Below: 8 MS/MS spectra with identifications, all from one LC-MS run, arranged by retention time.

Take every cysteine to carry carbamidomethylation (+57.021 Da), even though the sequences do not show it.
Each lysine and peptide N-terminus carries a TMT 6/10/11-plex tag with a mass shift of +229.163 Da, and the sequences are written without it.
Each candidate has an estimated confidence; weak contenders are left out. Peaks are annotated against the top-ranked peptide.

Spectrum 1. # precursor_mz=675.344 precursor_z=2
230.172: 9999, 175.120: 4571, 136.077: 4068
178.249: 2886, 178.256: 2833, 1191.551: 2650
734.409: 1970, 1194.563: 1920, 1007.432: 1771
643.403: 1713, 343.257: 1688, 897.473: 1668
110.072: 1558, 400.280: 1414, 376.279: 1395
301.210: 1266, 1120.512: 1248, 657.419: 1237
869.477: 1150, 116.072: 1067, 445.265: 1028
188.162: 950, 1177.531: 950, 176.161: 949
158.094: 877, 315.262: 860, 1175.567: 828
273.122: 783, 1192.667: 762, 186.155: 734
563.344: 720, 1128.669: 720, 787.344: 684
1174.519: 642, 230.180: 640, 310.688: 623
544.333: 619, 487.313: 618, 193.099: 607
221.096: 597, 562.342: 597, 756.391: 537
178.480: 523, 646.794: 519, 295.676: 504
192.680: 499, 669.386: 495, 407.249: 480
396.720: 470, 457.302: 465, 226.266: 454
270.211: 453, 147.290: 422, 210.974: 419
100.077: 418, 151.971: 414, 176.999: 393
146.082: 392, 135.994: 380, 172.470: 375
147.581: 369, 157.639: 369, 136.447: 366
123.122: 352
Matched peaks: 175.120: y1, 787.344: y7, 1007.432: y9, 343.257: b1, 400.280: b2, 563.344: b3, 734.409: b6, 897.473: b7, 1175.567: b9, 158.094: y1-NH3, 273.122: y2-NH3, 315.262: a1, 869.477: a7, 136.077: Y immonium, 230.172: tag ion
Possible identities:
* LGYGGGYYDR, probability 99%
Mods: only the fixed ones
Explained intensity: 45%
Bond coverage: 6 of 9
Neutral mass: 1348.673 Da

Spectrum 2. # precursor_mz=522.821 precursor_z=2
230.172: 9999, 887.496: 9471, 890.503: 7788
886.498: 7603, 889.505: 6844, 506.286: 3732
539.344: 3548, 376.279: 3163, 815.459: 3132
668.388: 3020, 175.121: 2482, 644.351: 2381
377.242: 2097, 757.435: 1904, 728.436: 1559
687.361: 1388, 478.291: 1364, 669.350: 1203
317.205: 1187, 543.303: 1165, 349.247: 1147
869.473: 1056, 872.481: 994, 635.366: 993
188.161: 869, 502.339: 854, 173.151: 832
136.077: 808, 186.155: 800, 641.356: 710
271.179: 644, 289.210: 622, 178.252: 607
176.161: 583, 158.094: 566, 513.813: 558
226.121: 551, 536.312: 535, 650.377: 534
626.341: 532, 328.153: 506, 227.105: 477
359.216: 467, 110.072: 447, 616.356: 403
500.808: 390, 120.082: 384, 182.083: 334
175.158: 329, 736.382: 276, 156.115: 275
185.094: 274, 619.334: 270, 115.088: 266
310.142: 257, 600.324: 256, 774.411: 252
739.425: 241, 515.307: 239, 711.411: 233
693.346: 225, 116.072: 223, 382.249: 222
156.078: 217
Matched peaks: 175.121: y1, 502.339: y4, 728.436: y6, 317.205: b1, 543.303: b3, 644.351: b4, 757.435: b5, 158.094: y1-NH3, 271.179: y2-NH3, 711.411: y6-NH3, 626.341: b4-H2O, 739.425: b5-H2O, 289.210: a1, 515.307: a3, 616.356: a4, 513.813: parent-H2O²⁺, 230.172: tag ion
Possible identities:
* SPETLLR, probability 95%
Mods: only the fixed ones
Explained intensity: 26%
Bond coverage: 5 of 6
Neutral mass: 1043.627 Da

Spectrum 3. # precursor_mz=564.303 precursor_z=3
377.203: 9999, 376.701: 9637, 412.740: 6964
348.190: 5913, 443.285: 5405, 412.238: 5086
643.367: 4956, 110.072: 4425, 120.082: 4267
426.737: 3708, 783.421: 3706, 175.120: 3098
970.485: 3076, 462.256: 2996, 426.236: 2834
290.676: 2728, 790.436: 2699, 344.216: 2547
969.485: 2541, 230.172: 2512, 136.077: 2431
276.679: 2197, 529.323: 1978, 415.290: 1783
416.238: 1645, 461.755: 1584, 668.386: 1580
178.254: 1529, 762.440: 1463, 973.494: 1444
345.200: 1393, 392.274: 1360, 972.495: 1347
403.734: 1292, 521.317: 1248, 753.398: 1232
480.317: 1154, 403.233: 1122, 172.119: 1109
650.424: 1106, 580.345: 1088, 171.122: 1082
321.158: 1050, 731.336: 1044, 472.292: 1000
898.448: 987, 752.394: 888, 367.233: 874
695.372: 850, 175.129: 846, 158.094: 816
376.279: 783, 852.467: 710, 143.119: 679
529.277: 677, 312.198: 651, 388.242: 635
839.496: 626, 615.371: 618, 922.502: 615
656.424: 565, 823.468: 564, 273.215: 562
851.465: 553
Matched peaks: 175.120: y1, 367.233: b1, 480.317: b2, 650.424: b4, 158.094: y1-NH3, 529.277: y5-CH4SO, 731.336: y7-CH4SO, 110.072: H immonium, 120.082: F immonium, 230.172: tag ion
Possible identities:
* HLIGFVSDGDVM[+15.9949]R, probability 90%
Mods: oxidation on M12
Explained intensity: 14%
Bond coverage: 4 of 12
Neutral mass: 1689.887 Da

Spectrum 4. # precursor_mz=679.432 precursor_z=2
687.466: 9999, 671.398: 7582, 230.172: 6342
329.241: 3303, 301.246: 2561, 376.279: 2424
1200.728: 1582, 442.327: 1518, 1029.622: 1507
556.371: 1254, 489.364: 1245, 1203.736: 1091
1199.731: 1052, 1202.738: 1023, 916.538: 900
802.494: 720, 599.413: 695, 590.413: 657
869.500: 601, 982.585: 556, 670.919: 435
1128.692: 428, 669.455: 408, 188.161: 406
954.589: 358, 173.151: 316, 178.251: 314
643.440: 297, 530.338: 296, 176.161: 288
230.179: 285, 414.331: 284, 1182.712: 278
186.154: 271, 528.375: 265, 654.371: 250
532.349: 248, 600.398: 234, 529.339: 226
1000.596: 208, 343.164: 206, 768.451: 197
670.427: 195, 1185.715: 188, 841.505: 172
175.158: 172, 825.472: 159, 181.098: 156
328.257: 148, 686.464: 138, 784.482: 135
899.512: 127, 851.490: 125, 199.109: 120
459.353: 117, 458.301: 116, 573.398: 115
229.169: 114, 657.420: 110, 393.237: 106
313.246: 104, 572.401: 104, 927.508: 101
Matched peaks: 376.279: y1, 489.364: y2, 590.413: y3, 687.466: y4, 802.494: y5, 916.538: y6, 1029.622: y7, 329.241: b1, 442.327: b2, 556.371: b3, 671.398: b4, 768.451: b5, 869.500: b6, 982.585: b7, 572.401: y3-H2O, 669.455: y4-H2O, 784.482: y5-H2O, 393.237: y5-NH3²⁺, 899.512: y6-NH3, 654.371: b4-NH3, 851.490: b6-H2O, 301.246: a1, 414.331: a2, 528.375: a3, 841.505: a6, 954.589: a7, 670.427: parent-H2O²⁺, 670.919: parent-NH3²⁺, 181.098: int. PT-H2O, 199.109: int. PT, 343.164: int. LND, 230.172: tag ion
Possible identities:
* VLNDPTLK, probability 99%
Mods: only the fixed ones
Explained intensity: 80%
Bond coverage: 7 of 7
Neutral mass: 1356.849 Da

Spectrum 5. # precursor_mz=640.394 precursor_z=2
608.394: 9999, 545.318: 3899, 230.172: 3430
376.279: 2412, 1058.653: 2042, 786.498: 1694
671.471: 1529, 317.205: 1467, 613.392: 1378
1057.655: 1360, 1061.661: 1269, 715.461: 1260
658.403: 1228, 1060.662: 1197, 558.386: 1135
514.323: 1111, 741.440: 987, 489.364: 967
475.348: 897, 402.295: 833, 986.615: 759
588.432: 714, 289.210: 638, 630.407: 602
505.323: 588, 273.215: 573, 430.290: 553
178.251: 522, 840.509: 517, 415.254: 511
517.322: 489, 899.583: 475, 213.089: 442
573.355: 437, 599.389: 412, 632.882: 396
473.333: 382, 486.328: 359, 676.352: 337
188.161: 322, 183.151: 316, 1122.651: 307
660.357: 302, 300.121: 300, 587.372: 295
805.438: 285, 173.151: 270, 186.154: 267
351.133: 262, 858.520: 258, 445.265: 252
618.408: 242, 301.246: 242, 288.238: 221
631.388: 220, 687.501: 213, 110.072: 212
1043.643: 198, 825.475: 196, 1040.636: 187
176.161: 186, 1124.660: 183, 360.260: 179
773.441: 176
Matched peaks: 376.279: y1, 475.348: y2, 317.205: b1, 430.290: b2, 545.318: b3, 658.403: b4, 805.438: b5, 558.386: y3-CH4SO, 671.471: y4-CH4SO, 786.498: y5-CH4SO, 899.583: y6-CH4SO, 741.440: b5-CH4SO, 840.509: b6-CH4SO, 289.210: a1, 402.295: a2, 517.322: a3, 630.407: a4, 608.394: parent-CH4SO²⁺, 631.388: parent-H2O²⁺, 230.172: tag ion
Possible identities:
* SIDLM[+15.9949]VK, probability 99%
Mods: oxidation on M5
Explained intensity: 60%
Bond coverage: 6 of 6
Neutral mass: 1278.773 Da

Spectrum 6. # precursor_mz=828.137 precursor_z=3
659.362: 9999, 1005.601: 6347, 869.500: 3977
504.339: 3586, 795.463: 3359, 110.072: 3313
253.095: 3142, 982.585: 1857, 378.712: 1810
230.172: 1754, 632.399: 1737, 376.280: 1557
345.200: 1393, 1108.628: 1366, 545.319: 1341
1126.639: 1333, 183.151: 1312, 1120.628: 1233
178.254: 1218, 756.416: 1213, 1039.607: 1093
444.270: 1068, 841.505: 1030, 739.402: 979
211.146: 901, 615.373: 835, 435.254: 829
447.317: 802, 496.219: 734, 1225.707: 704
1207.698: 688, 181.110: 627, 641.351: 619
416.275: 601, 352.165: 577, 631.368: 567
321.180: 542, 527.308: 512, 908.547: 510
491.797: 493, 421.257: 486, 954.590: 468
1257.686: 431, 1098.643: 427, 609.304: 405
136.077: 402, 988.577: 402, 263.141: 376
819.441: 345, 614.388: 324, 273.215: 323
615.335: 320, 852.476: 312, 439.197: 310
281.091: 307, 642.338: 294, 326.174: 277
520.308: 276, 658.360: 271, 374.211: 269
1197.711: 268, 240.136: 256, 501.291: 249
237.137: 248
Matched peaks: 376.280: y1, 447.317: y2, 504.339: y3, 632.399: y4, 795.463: y5, 908.547: y6, 1005.601: y7, 1120.628: y8, 1257.686: y9, 345.200: b1, 444.270: b2, 545.319: b3, 659.362: b4, 756.416: b5, 869.500: b6, 982.585: b7, 1039.607: b8, 1126.639: b9, 1225.707: b10, 739.402: b12²⁺, 614.388: y4-H2O, 615.373: y4-NH3, 988.577: y7-NH3, 527.308: b3-H2O, 641.351: b4-H2O, 642.338: b4-NH3, 852.476: b6-NH3, 1108.628: b9-H2O, 1207.698: b10-H2O, 416.275: a2, 631.368: a4, 841.505: a6, 954.590: a7, 1098.643: a9, 1197.711: a10, 183.151: int. PL-CO, 211.146: int. PL, 237.137: int. VH, 253.095: int. HD, 326.174: int. DPI, 352.165: int. VHD, 374.211: int. PIY, 439.197: int. SVHD, 110.072: H immonium, 136.077: Y immonium, 230.172: tag ion
Possible identities:
* DVTNPLLGSVHDPIYQGAK, probability 99%
Mods: only the fixed ones
Explained intensity: 87%
Bond coverage: 18 of 18
Neutral mass: 2481.389 Da

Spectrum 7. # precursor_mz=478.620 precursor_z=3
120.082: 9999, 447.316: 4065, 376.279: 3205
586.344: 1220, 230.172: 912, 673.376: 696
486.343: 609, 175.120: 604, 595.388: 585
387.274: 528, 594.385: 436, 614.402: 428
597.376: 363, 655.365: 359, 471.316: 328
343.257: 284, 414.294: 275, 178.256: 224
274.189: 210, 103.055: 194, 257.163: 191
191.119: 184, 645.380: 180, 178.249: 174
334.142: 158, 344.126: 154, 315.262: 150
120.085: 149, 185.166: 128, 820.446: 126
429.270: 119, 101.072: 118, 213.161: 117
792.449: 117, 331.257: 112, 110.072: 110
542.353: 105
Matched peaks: 175.120: y1, 274.189: y2, 387.274: y3, 486.343: y4, 614.402: y5, 343.257: b1, 414.294: b2, 471.316: b3, 586.344: b4, 673.376: b5, 820.446: b6, 257.163: y2-NH3, 597.376: y5-NH3, 655.365: b5-H2O, 315.262: a1, 645.380: a5, 792.449: a6, 185.166: int. VI-CO, 213.161: int. VI, 101.072: Q immonium, 120.082: F immonium, 230.172: tag ion
Possible identities:
* LAGDSFQVIVR, probability 99%
Mods: only the fixed ones
Explained intensity: 64%
Bond coverage: 10 of 10
Neutral mass: 1432.838 Da

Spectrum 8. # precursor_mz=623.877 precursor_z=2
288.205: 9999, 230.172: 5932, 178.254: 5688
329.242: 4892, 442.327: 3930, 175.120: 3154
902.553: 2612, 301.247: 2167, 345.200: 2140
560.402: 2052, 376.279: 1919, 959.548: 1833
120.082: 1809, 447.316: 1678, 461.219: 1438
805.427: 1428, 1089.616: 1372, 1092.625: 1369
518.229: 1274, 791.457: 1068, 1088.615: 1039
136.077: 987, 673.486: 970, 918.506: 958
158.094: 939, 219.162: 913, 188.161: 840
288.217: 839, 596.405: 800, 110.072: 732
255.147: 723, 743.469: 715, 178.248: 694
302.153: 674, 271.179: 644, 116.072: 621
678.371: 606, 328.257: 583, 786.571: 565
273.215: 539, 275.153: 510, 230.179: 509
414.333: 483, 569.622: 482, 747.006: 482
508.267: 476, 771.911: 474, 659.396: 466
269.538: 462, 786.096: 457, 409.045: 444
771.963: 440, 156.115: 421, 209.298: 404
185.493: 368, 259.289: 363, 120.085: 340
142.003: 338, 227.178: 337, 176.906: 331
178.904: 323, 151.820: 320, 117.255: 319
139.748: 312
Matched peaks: 175.120: y1, 288.205: y2, 805.427: y7, 918.506: y8, 329.242: b1, 442.327: b2, 596.405: b4, 743.469: b5, 959.548: b7, 158.094: y1-NH3, 271.179: y2-NH3, 301.247: a1, 414.333: a2, 302.153: int. PGF, 518.229: int. PGFTD, 120.082: F immonium, 230.172: tag ion
Possible identities:
* VIPGFTDIR, probability 99%
Mods: only the fixed ones
Explained intensity: 50%
Bond coverage: 6 of 8
Neutral mass: 1245.739 Da

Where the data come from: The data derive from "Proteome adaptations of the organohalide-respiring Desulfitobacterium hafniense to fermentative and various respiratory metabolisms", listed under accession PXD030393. organism=Desulfitobacterium hafniense DCB-2. Recorded for this sample: strain: DCB-2; material: cells; extract: OFF-Gel peptide fraction; fraction: 04. Cleavage enzyme: trypsin. Acquired on Orbitrap Fusion Lumos with HCD.